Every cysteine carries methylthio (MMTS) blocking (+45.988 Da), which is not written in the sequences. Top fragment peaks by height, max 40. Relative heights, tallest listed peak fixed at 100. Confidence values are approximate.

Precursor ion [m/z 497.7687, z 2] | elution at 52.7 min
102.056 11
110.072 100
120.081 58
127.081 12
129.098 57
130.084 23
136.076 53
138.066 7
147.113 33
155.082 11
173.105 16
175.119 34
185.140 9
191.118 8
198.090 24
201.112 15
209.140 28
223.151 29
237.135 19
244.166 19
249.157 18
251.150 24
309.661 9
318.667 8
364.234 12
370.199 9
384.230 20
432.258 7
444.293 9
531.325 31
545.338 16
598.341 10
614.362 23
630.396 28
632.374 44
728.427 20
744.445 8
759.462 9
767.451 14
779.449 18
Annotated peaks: immonium F (120.081) | y1 (175.119) | b3-H2O (198.090) | y4 (444.293) | y5 (545.338) | y6-H2O (614.362) | y6 (632.374) | y7 (779.449)
Sequence: GSAFSTAVVR, secure
Modifications: none; Formula: C43H71N13O14; Theoretical neutral mass: 993.5243 Da; Bonds covered: 5 of 9; Observed mass: 993.523 Da; Order not shown by the fragments: G1-A3, A7-V9

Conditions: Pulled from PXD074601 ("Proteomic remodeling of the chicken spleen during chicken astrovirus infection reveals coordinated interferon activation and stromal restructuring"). The sample was prepared from Gallus gallus. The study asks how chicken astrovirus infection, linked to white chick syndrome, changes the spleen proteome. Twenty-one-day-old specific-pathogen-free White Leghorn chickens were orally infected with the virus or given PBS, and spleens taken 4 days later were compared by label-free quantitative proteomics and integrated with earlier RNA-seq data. Spleen homogenized in SDS buffer, FASP digestion with trypsin/LysC after TCEP reduction and MMTS alkylation; nanoAcquity UPLC RP-18 160 min gradient, Q Exactive, data-dependent top-12 MS/MS, label-free quantification. The sample: strain: specific-pathogen-free White Leghorn; material: spleen; time: 4 days post-infection. Enzyme: trypsin. Acquisition instrument: Q Exactive.